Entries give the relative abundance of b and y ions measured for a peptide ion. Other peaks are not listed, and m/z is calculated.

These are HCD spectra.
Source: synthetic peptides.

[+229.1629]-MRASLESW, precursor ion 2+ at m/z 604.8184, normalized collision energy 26
[1004.540,210] b7
[917.508,320] b6
[848.426,40] y7
[788.465,70] b5
[675.381,20] b4
[588.349,20] b3
[517.312,40] b2
[502.773,709] b7++
[459.257,999] b6++
[421.172,30] y3
[394.736,80] b5++
[361.211,10] b1
[338.194,60] b4++
[292.129,519] y2
[205.097,410] y1

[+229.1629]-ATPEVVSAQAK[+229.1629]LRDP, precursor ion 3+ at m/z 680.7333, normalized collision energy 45
[1313.774,110] y10
[1214.705,190] y9
[1183.652,40] b10
[1127.673,60] y8
[1056.636,50] y7
[928.578,90] y6
[913.519,30] b7
[857.541,60] y5
[827.501,80] b12++
[826.487,80] b6
[819.972,70] y13++
[771.446,70] y12++
[727.419,470] b5
[657.391,60] y10++
[628.350,999] b4
[564.340,50] y8++
[500.283,50] y4
[464.793,30] y6++
[402.255,759] b2
[387.199,60] y3
[301.207,649] b1
[231.098,30] y2
[116.071,80] y1

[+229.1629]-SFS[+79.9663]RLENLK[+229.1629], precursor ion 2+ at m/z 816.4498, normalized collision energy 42
[1001.630,50] y6
[845.529,300] y5
[732.445,250] y4
[603.403,460] y3
[501.319,170] y6++
[489.360,260] y2
[464.271,280] b2
[376.276,999] y1
[317.202,519] b1

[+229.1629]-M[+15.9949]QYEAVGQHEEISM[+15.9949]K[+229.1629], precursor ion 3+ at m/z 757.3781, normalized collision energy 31
[1152.556,294] b8
[1118.571,59] y7
[1024.497,235] b7
[981.512,411] y6
[967.476,176] b6
[874.412,118] b13++
[868.407,294] b5
[852.470,470] y5
[830.896,470] b12++
[797.370,176] b4
[774.354,999] b11++
[737.382,176] y11++
[723.427,353] y4
[709.832,823] b10++
[652.329,235] y9++
[645.311,470] b9++
[610.343,764] y3
[559.789,705] y7++
[523.311,118] y2
[377.206,59] b1
[376.276,294] y1

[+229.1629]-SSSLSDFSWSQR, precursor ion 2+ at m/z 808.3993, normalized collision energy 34
[1313.621,70] b10
[1299.596,160] y11
[1226.589,60] b9
[1212.564,120] y10
[1125.532,90] y9
[1040.510,300] b8
[1012.448,190] y8
[953.478,260] b7
[925.416,80] y7
[810.389,999] y6
[806.409,989] b6
[691.382,110] b5
[663.321,90] y5
[604.350,220] b4
[491.266,180] b3
[404.234,120] b2
[390.210,90] y3
[317.202,230] b1
[303.178,70] y2
[175.119,470] y1

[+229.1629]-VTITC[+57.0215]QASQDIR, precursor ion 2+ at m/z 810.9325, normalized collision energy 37
[1446.746,50] b11
[1333.662,150] b10
[1292.626,210] y11
[1218.635,20] b9
[1191.579,70] y10
[1090.576,40] b8
[1078.495,100] y9
[1003.544,60] b7
[977.447,50] y8
[932.507,130] b6
[817.416,30] y7
[804.449,60] b5
[689.358,40] y6
[644.418,110] b4
[618.321,30] y5
[543.370,140] b3
[430.286,230] b2
[403.230,30] y3
[329.239,270] b1
[288.203,999] y2
[175.119,300] y1

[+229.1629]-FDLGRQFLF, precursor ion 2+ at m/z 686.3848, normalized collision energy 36
[995.531,228] y8
[880.504,999] y7
[818.472,100] b5
[767.420,114] y6
[710.398,71] y5
[662.371,243] b4
[605.350,285] b3
[603.845,200] b8++
[547.303,285] b7++
[492.266,899] b2
[473.769,128] b6++
[409.740,314] b5++
[377.239,171] b1
[279.170,143] y2
[166.086,128] y1

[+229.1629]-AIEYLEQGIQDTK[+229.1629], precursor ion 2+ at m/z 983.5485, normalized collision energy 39
[1552.806,40] y11
[1489.774,60] b11
[1423.763,70] y10
[1260.700,80] y9
[1246.688,60] b9
[1147.616,130] y8
[1133.604,200] b8
[1076.583,160] b7
[1018.573,100] y7
[948.524,310] b6
[890.514,330] y6
[833.493,80] y5
[819.481,330] b5
[720.409,240] y4
[706.397,579] b4
[592.350,250] y3
[543.334,769] b3
[477.323,999] y2
[414.291,430] b2
[376.276,430] y1
[301.207,689] b1

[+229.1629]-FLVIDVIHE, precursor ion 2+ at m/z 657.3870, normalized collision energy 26
[1029.655,669] b7
[937.535,10] y8
[916.570,370] b6
[824.451,10] y7
[817.502,310] b5
[725.383,10] y6
[702.475,60] b4
[612.299,20] y5
[589.391,70] b3
[583.860,619] b8++
[497.272,110] y4
[490.323,30] b2
[398.203,110] y3
[377.239,20] b1
[285.119,999] y2

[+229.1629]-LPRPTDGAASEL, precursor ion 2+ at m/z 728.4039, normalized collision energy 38
[1324.706,10] b11
[1195.663,20] b10
[1113.553,150] y11
[1108.631,30] b9
[1037.594,30] b8
[966.557,10] b7
[909.536,60] b6
[860.400,20] y9
[662.857,220] b11++
[598.335,170] b10++
[596.408,30] b3
[554.819,140] b9++
[519.301,80] b8++
[483.782,40] b7++
[455.271,999] b6++
[348.177,20] y3
[343.254,250] b1
[261.145,20] y2
[132.102,50] y1

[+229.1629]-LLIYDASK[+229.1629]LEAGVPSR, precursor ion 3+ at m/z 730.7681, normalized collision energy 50
[1343.784,30] y11
[1005.582,40] b7
[918.550,60] b6
[847.513,230] b5
[828.457,70] y8
[802.987,20] b10++
[732.486,50] b4
[715.373,80] y7
[681.924,40] b8++
[672.396,30] y11++
[586.331,280] y6
[569.422,280] b3
[515.294,80] y5
[458.272,40] y4
[456.338,679] b2
[359.204,290] y3
[343.254,999] b1
[262.151,40] y2
[175.119,470] y1

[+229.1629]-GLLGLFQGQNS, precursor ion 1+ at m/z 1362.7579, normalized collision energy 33
[1257.715,200] b10
[1143.672,210] b9
[1015.614,240] b8
[958.592,559] b7
[830.534,649] b6
[683.465,999] b5
[680.300,30] y6
[570.381,739] b4
[533.231,30] y5
[513.360,529] b3
[405.173,40] y4
[400.276,450] b2
[287.192,110] b1

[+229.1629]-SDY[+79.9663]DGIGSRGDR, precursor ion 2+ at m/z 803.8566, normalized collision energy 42
[1432.594,70] b11
[960.391,60] b6
[847.307,220] b5
[817.427,130] y8
[790.286,500] b4
[716.801,210] b11++
[675.259,50] b3
[630.777,30] b9++
[588.246,40] y10++
[432.229,829] b2
[409.217,90] y8++
[347.167,200] y3
[317.202,240] b1
[290.146,60] y2
[175.119,999] y1